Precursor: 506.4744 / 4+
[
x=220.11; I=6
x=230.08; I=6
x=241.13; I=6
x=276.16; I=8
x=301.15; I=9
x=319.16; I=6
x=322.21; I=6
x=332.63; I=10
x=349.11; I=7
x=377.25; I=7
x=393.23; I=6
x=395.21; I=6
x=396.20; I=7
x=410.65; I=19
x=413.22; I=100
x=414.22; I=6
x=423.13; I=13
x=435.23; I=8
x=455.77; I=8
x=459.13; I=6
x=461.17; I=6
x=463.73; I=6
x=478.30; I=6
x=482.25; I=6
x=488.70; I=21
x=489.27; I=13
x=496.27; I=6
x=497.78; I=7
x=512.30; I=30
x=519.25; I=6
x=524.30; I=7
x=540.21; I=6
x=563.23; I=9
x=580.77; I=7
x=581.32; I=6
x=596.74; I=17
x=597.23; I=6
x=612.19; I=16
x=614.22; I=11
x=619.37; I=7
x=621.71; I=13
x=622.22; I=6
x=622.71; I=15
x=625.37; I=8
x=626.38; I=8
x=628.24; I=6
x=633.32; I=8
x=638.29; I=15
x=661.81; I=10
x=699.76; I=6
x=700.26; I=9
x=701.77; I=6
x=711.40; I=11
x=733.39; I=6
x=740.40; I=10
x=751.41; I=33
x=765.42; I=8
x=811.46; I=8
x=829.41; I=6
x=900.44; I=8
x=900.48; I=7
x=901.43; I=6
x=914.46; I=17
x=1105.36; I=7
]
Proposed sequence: (cam)-VHC(cam)C(cam)PHGAFC(cam)DLVHTR
Chance of being right: 60%
Lower-ranked matches: VH(cam)C(cam)C(cam)PHGAFC(cam)DLVHTR (prob. 5%)
Annotated peaks (best match):
- 276.16: y2
- 413.22: y3
- 512.30: y4
- 625.37: y5
- 740.40: y6
- 900.44: y7
- 614.22: b4
- 488.70: b8++
- 699.76: b11++
- 395.21: y3-H2O
- 396.20: y3-NH3
- 423.13: int FC(cam)D
- 700.26: b11++ 13C

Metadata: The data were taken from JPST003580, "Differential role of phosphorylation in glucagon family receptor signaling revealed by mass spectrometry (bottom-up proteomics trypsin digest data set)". The material is from Homo sapiens. The proteins underwent trypsin digestion.